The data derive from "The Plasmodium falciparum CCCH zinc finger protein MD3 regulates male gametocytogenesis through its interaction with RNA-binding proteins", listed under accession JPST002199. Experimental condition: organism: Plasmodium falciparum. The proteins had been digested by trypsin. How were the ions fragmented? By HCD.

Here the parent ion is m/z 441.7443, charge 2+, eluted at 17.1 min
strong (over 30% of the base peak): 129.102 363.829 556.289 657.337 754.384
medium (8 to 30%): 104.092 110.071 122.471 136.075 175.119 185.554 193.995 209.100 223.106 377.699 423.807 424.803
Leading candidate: KPTFYAR, 99%
Elemental formula: C42H63N11O10
Bonds covered: 4 of 6
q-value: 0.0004
Precursor neutral mass: 881.474 Da
Interpreted peaks: 136.08 imm(Y), 175.12 y1, 377.70 y6^2, 556.29 y4, 657.34 y5, 754.38 y6